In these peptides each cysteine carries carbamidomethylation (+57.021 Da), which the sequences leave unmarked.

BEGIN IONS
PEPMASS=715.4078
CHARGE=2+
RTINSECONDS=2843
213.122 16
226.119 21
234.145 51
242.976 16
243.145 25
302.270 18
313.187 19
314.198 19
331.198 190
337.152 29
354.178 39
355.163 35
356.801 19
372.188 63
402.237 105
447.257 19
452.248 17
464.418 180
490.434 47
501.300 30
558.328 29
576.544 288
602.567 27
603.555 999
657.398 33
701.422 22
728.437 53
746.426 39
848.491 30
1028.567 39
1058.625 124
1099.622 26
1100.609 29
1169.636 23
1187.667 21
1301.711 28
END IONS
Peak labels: {"234.145": "y2 +SK", "331.198": "y3 +P", "402.237": "y4 +A", "501.300": "y5 +V", "701.422": "y6 +K[+72.0211]", "848.491": "y7 +F", "1058.625": "y9 +PI", "1187.667": "y10 +E", "1301.711": "y11 +N", "243.145": "b2 +KN", "372.188": "b3 +E", "1099.622": "b9", "313.187": "y3-H2O", "226.119": "b2-NH3", "354.178": "b3-H2O", "355.163": "b3-NH3", "558.328": "PIFK[+72.0211] internal", "657.398": "PIFK[+72.0211]V internal", "728.437": "PIFK[+72.0211]VA internal"}
Peptide matches:
* KNEPIFK[+72.0211]VAPSK - 0.90
Modified residues: lactylation on K7 | Formula: C66H108N16O19 | Calculated monoisotopic mass: 1428.7977 Da | Precursor error: +2.4 ppm | Intensity explained: 34% | Taxon: Homo sapiens | Observed mass: 1428.801 Da | Residues the ladder does not order: P4-I5, S11-K12

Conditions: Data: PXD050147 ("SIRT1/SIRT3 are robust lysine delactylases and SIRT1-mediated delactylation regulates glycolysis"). Source organism: Homo sapiens. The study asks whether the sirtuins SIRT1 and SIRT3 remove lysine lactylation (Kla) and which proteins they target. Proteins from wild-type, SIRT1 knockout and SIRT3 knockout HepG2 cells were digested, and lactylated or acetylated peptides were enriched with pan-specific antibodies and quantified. Recorded for this sample: strain: HepG2; material: cells; health: hepatoblastoma; genotype: SIRT1 knockout; extract: lysine lactylation peptide enrichment (pan anti-Kla). Digested with trypsin. Which instrument and fragmentation? Q Exactive HF and HCD.